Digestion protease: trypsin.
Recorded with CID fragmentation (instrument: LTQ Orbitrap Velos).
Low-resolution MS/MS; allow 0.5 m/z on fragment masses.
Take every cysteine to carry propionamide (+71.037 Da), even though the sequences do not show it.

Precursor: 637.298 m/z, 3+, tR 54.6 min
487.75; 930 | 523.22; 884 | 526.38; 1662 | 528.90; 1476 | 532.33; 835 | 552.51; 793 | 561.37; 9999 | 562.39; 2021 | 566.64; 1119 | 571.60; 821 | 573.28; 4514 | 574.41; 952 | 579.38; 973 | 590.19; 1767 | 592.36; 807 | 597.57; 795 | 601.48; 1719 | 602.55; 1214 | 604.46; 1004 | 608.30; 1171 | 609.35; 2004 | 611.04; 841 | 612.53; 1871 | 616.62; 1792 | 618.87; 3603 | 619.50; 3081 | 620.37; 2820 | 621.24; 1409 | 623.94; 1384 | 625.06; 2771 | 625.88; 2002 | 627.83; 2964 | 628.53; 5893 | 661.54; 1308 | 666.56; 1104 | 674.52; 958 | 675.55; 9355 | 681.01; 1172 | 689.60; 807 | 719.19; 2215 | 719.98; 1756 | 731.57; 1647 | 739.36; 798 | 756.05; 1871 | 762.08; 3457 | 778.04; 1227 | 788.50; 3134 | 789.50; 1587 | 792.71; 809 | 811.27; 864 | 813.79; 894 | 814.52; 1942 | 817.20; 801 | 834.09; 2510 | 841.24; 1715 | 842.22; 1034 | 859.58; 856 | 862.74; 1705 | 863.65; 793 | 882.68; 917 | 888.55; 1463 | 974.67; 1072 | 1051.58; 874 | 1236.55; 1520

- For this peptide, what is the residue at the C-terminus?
  Lysine (K)

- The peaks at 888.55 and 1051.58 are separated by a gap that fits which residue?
  The peaks are 163.03 apart, matching tyrosine (Y) with residue mass 163.06.

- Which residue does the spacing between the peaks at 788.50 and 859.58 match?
  It works out to 71.08, which fits alanine (A) (residue mass 71.04).

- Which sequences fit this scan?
  HFMEDLDYAGGIPAVM[+15.9949]K
Match probability: 99%

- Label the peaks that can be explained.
  561.37  y5
675.55  b12++
618.87  b11++
788.50  y8
562.39  y5 isotope
590.19  b10++
526.38  b8++
731.57  y7
789.50  y8 isotope
1236.55  b11
888.55  b7
674.52  y6 or y13-H2O++
882.68  b16++
1051.58  b8
859.58  y9

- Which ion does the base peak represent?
  At m/z 561.37: y5, corresponding to the last 5 residues (PAVMK), charge 1+.

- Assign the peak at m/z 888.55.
  The peak at m/z 888.55 is assigned to b7, which represents the first 7 residues (HFMEDLD), charge 1+.

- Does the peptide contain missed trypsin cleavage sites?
  Missed cleavages: none.

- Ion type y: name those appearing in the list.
  y5, y7, y8 and y9.